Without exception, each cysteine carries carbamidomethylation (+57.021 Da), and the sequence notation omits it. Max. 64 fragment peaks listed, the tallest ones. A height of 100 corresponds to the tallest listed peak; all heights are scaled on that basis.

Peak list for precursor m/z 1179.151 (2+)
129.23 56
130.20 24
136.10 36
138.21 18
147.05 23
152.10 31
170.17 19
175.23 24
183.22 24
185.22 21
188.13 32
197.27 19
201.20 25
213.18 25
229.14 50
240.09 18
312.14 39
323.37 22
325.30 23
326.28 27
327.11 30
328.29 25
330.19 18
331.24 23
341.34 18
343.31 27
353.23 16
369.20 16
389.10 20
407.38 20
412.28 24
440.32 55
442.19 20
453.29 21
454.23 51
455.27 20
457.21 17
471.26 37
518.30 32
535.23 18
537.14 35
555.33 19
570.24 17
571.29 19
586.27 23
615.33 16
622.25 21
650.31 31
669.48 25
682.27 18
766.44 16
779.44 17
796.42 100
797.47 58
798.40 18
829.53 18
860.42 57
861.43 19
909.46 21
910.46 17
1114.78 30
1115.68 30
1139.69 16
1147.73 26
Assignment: KVLVNDKGGNLM[Oxidation]VLPLDQM[Oxidation]LK 99%
Mods: oxidation on M12 and oxidation on M19
Chemical formula: C103H181N27O31S2
Backbone bonds with an ion: 7 of 20
Source protein: Protein HflK (hflK, P0ABC8)
Order not shown by the fragments: K1-L3, N5-D6, K7-L14, P15-L16, Q18-L20
Fragment ions: 147.05 is y1, 341.34 is b3, 412.28 is a4, 440.32 is b4, 518.30 is y4-NH3, 535.23 is y4, 650.31 is y5, 669.48 is b6, 779.44 is b7-H2O, 860.42 is y7, 861.43 is y7 M+1

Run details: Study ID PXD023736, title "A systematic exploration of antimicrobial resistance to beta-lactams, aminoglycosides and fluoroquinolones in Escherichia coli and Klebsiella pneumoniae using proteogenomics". Sample species: Escherichia coli. Conditions of this sample: material: cell pellet; medium: Mueller-Hinton II broth; time: overnight culture. The protein sample was treated with trypsin for digestion. Acquisition details: instrument Orbitrap Fusion Lumos, fragmentation HCD. The fragment scans are low resolution (about ±0.5 m/z).